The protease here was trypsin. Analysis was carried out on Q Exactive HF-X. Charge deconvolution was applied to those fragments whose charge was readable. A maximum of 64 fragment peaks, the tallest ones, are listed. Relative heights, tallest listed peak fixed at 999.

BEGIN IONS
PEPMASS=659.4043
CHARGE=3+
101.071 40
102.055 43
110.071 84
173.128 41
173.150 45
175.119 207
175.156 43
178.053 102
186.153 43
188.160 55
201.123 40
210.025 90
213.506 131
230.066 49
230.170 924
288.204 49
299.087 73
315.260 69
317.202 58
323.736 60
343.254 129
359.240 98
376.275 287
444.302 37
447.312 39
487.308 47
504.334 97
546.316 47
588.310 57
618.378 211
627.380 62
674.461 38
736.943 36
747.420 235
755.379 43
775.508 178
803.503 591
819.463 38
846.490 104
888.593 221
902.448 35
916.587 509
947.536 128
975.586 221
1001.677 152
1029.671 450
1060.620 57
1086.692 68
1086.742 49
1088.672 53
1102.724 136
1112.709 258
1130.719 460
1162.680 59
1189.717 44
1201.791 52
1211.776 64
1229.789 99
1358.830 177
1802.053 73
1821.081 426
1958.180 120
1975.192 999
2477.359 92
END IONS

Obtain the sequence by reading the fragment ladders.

A precursor at m/z 659.4043 with charge 3+ means a neutral mass of 1975.191 Da.

y-ion ladder, read starting at the C-terminus, from H2O plus a proton (19.018):
y1 376.275: +357.257 = K(+229.16)
y2 504.334: +128.059 = Q
y3 618.378: +114.044 = N
y4 747.420: +129.042 = E
y5 846.490: +99.070 = V
y6 947.536: +101.046 = T
y7 1060.620: +113.084 = L/I
End of the y ladder to MH+: 915.58 = a stretch that the mass alone does not identify

Here is the b series, read from the N-terminus and starting from a proton (1.007):
b1 317.202: +316.195 = S with the terminal +229.16
b2 674.461: +357.259 = K(+229.16)
b3 803.503: +129.042 = E
b4 916.587: +113.084 = L/I
b5 1029.671: +113.084 = L/I
b6 1130.719: +101.048 = T
b7 1229.789: +99.070 = V
b8 1358.830: +129.041 = E
Spacing between the final b ion and MH+ minus water: 599.36 = a stretch that the mass alone does not identify

The peptide comes out as (+229.16)-SK(+229.16)ELLTVENQK(+229.16), calculated mass 1975.192 Da. The steps do not tell L from I, so the letters chosen there are not shown by the ladders.

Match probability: 99%
Marked peaks:
376.275  y1 +K(+229.16)
504.334  y2 +Q
618.378  y3 +N
747.420  y4 +E
846.490  y5 +V
947.536  y6 +T
1060.620  y7 +L
317.202  b1 +(+229.16)-S
674.461  b2 +K(+229.16)
803.503  b3 +E
916.587  b4 +L
1029.671  b5 +L
1130.719  b6 +T
1229.789  b7 +V
1358.830  b8 +E
736.943  b9++ +N
487.308  y2-NH3
1112.709  b6-H2O
1211.776  b7-H2O
775.508  a3
888.593  a4
1001.677  a5
1102.724  a6
1201.791  a7
173.128  int(TV-CO)
201.123  int(TV)
101.071  Q immonium
102.055  E immonium
230.170  tag ion